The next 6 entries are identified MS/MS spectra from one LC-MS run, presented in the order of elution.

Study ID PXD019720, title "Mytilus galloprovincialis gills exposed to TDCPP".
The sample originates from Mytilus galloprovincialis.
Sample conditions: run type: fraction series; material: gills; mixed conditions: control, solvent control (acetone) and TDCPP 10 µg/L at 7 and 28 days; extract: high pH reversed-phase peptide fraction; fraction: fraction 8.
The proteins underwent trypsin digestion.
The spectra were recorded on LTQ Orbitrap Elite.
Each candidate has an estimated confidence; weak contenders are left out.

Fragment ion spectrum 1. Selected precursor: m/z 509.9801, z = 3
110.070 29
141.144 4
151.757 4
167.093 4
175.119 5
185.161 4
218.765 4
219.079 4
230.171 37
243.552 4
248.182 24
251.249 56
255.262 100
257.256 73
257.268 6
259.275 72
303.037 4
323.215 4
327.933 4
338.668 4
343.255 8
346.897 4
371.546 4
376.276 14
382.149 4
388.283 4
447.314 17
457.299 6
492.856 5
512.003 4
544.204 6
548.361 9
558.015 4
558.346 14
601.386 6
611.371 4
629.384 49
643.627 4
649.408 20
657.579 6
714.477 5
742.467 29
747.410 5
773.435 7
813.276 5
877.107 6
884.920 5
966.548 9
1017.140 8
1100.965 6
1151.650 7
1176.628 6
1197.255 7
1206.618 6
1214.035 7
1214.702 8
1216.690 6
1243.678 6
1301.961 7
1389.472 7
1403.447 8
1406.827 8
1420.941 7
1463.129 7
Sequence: [TMT6plex]-INTALHTTAK[TMT6plex] 99%
Chemical formula: C62[13C]8H120N16[15N]2O19
Calculated mass: 1526.9186 Da
What each peak is:
m/z 629.384: b4
m/z 230.171: tag ion
m/z 742.467: b5
m/z 110.070: Imm-H
m/z 649.408: y4
m/z 447.314: y2
m/z 376.276: y1
m/z 558.346: b3
m/z 548.361: y3
m/z 343.255: b1
m/z 601.386: a4
m/z 457.299: b2
m/z 714.477: a5
m/z 611.371: b4-H2O

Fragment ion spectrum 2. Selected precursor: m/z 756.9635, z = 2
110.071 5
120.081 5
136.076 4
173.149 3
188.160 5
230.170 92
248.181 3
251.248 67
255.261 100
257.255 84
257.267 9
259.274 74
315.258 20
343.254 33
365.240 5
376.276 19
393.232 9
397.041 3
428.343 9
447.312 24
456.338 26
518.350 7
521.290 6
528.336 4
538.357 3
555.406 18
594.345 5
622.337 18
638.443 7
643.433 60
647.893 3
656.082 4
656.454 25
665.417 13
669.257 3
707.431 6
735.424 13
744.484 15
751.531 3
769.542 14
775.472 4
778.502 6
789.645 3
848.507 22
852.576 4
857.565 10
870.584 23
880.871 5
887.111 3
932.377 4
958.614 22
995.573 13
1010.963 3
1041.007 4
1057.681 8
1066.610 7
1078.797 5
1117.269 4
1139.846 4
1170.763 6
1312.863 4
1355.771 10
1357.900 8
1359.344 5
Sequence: [TMT6plex]-YQTLLFAAK[TMT6plex] 99%
Chemical formula: C67[13C]8H119N13[15N]2O17
Calculated mass: 1511.9117 Da
What each peak is:
m/z 230.170: tag ion
m/z 447.312: y2
m/z 848.507: b5
m/z 376.276: y1
m/z 622.337: b3
m/z 665.417: y4
m/z 735.424: b4
m/z 995.573: b6
m/z 393.232: b1
m/z 1066.610: b7
m/z 518.350: y3
m/z 778.502: y5
m/z 707.431: a4
m/z 521.290: b2
m/z 365.240: a1
m/z 120.081: Imm-F
m/z 594.345: a3
m/z 136.076: Imm-Y

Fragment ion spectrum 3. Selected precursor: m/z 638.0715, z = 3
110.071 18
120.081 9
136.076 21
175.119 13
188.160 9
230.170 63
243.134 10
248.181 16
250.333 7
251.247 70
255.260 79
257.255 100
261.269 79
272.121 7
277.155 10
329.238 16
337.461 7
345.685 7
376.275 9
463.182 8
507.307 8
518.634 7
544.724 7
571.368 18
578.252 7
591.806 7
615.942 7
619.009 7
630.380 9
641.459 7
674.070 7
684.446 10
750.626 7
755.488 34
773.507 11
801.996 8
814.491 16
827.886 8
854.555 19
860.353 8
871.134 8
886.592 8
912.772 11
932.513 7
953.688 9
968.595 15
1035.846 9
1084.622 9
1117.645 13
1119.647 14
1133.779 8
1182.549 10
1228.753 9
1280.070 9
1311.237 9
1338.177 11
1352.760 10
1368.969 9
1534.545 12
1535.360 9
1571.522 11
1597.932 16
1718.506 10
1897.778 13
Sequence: [TMT6plex]-VLELAVNLALDRK[TMT6plex] 99%
Chemical formula: C81[13C]8H156N20[15N]2O23
Calculated mass: 1911.1923 Da
What each peak is:
m/z 230.170: tag ion
m/z 755.488: b5
m/z 854.555: b6
m/z 571.368: b3
m/z 329.238: b1
m/z 814.491: y5-NH3
m/z 968.595: b7
m/z 684.446: b4
m/z 1228.753: y9
m/z 376.275: y1
m/z 630.380: y3-NH3

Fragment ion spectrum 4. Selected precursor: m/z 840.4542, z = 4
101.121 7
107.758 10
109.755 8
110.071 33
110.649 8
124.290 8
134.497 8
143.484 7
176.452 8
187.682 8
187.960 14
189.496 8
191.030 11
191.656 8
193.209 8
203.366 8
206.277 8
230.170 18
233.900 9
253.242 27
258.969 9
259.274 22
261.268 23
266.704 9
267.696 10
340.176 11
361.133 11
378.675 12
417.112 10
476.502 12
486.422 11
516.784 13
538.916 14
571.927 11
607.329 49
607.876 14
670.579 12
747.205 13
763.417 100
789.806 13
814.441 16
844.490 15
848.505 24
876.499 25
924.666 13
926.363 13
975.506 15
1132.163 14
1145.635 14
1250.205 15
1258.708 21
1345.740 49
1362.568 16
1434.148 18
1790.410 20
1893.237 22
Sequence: [TMT6plex]-YVDVGIPC[Carbamidomethyl]NNK[TMT6plex]GTHSIGLMWWLLAR 90%
Chemical formula: C148[13C]8H242N38[15N]2O38S2
Calculated mass: 3357.7884 Da
What each peak is:
m/z 763.417: b5
m/z 607.329: b3
m/z 1345.740: y11
m/z 110.071: Imm-H
m/z 876.499: b6
m/z 848.505: a6
m/z 1258.708: y10
m/z 230.170: tag ion
m/z 975.506: y7
m/z 844.490: y6
m/z 1145.635: y9

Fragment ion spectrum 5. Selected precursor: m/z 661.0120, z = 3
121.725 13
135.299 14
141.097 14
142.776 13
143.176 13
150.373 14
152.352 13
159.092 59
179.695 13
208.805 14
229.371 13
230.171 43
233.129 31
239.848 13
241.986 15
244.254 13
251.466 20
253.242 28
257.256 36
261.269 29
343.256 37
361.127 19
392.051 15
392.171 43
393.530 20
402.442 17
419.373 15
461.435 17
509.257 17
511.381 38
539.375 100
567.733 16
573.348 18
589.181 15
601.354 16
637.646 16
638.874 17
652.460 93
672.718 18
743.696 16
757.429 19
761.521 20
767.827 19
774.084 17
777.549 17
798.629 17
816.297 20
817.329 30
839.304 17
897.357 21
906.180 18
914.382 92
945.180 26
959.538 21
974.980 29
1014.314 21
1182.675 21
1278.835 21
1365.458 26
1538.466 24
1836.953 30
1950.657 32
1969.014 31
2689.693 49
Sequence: [TMT6plex]-LPVLWTQPYFDC[Carbamidomethyl]GR 90%
Chemical formula: C90[13C]4H138N21[15N]O23S
Calculated mass: 1980.0130 Da
What each peak is:
m/z 539.375: b3
m/z 652.460: b4
m/z 914.382: y7
m/z 159.092: Imm-W
m/z 392.171: y3
m/z 230.171: tag ion
m/z 511.381: a3
m/z 343.256: b1
m/z 817.329: y6
m/z 897.357: y7-NH3

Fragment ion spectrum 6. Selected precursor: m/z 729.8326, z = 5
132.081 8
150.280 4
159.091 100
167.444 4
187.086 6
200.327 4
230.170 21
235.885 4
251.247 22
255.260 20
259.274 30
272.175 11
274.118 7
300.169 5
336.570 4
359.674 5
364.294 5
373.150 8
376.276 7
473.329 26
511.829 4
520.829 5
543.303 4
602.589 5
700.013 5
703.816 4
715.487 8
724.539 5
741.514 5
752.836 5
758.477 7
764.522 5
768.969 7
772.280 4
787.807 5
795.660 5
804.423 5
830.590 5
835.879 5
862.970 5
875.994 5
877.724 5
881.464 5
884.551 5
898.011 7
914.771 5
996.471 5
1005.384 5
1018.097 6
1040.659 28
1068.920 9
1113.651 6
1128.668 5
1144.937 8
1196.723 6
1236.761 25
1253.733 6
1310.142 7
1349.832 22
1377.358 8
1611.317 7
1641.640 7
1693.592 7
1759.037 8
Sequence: [TMT6plex]-QK[TMT6plex]PIDPVIWLADWLLENNPNK[TMT6plex]PK[TMT6plex] 90%
Chemical formula: C160[13C]16H278N36[15N]4O42
Calculated mass: 3644.1265 Da
What each peak is:
m/z 159.091: Imm-W
m/z 1040.659: b5
m/z 473.329: y2
m/z 1236.761: b7
m/z 230.170: tag ion
m/z 715.487: b2
m/z 373.150: internal ADW
m/z 376.276: y1
m/z 830.590: y3
m/z 520.829: b5²⁺
m/z 511.829: b5-H2O²⁺